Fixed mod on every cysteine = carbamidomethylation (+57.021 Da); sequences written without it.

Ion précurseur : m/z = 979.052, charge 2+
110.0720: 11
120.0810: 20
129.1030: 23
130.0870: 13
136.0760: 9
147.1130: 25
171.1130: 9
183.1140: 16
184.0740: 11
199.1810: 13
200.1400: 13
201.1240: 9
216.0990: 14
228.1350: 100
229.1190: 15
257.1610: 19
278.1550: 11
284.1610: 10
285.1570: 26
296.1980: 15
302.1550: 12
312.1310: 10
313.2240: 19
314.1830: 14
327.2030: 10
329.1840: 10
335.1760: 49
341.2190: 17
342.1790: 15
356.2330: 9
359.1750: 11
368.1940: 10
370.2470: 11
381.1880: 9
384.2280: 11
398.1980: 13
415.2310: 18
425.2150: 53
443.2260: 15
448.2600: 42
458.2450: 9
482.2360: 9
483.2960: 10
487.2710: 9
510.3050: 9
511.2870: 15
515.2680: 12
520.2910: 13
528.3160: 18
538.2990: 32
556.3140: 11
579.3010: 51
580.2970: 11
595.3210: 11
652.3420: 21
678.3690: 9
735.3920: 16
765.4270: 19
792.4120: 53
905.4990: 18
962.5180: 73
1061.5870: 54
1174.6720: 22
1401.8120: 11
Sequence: GGLIGGTGGLIVGLGGVMLGMK (prob. 99%)
Modified residues: none | Chemical formula: C86H153N23O24S2 | Calculated monoisotopic mass: 1956.0900 Da | Backbone bonds with an ion: 15 of 21 | Species: Neurospora crassa | Precursor neutral mass: 1956.089 Da | Residues whose order the peaks leave open: G1-L3, G5-T7, G8-L10
Ions assigned:
y1	147.1130
y2	278.1550
y3	335.1760
y4	448.2600
y5	579.3010
y6	678.3690
y7	735.3920
y8	792.4120
y9	905.4990
y10	962.5180
y11	1061.5870
y12	1174.6720
y15	1401.8120
b3	228.1350
b4	341.2190
b7	556.3140
y1-H2O	129.1030
y1-NH3	130.0870
b7-H2O	538.2990
b8-H2O	595.3210
b9-H2O	652.3420
b10-H2O	765.4270
a3	200.1400
a4	313.2240
a7	528.3160
internal GL	171.1130
internal GGT	216.0990
internal GLGG	285.1570
internal MLG	302.1550
internal VGLG	327.2030
internal IGGT	329.1840

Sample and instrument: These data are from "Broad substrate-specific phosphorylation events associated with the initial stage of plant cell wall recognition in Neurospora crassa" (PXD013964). The material is from Neurospora crassa. Recorded for this sample: strain: FGSC 2489; genotype: wild type; medium: Vogel's salts, pre-grown on 2% sucrose; treatment: cellobiose; dose: 0.5%; time: 2 minute. Proteins were proteolysed with trypsin. The measurements were made on Q Exactive.